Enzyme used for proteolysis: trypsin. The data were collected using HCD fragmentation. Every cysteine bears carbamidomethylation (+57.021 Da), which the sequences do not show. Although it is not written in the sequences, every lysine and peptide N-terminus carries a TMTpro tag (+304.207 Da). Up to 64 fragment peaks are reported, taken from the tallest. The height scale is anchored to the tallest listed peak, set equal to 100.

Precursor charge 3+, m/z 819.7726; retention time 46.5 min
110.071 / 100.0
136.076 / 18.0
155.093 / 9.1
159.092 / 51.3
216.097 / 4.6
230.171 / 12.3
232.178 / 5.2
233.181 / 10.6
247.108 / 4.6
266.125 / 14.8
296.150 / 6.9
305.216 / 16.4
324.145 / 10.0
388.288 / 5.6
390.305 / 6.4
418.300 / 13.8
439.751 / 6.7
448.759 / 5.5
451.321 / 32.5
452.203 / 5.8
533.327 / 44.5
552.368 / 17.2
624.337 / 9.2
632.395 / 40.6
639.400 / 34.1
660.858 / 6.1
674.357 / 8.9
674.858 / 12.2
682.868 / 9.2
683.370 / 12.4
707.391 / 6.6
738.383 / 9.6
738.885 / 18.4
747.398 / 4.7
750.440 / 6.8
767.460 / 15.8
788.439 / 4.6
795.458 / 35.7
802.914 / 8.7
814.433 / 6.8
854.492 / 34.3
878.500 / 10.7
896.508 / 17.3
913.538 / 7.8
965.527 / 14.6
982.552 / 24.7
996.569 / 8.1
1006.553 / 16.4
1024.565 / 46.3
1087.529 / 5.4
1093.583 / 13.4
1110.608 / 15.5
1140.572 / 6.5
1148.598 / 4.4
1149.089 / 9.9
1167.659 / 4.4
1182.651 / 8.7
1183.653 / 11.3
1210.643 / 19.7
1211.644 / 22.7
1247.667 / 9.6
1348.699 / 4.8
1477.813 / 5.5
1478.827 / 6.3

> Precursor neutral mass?
2456.296 Da = 3 × (m/z − 1.00728).

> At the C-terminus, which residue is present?
That is lysine (K).

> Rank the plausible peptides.
  LDVYTQWHQQSQSTK - very high

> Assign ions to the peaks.
  110.071 immonium H
  136.076 immonium Y
  159.092 immonium W
  216.097 int QS
  266.125 int HQ
  296.150 int WH-CO
  305.216 tag ion
  324.145 int WH
  390.305 a1
  418.300 b1
  451.321 y1
  452.203 int QWH
  533.327 b2
  552.368 y2
  624.337 y8^2
  632.395 b3
  639.400 y3
  674.357 b8^2
  674.858 b8^2 iso1
  738.383 b9^2
  750.440 y4-NH3
  767.460 y4
  795.458 b4
  854.492 y5
  878.500 b5-H2O
  896.508 b5
  965.527 y6-NH3
  982.552 y6
  996.569 a6
  1006.553 b6-H2O
  1024.565 b6
  1093.583 y7-NH3
  1110.608 y7
  1182.651 a7
  1183.653 a7 iso1
  1210.643 b7
  1211.644 b7 iso1
  1247.667 y8

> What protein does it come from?
Palladin (PALLD, Q8WX93), residues 1323 to 1337.

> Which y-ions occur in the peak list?
y1, y2, y3, y4, y5, y6, y7 and y8.

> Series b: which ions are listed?
b1, b2, b3, b4, b5, b6, b7, b8 and b9.

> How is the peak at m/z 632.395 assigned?
The peak at m/z 632.395 is assigned to b3, which represents the first 3 residues (LDV), charge 1+.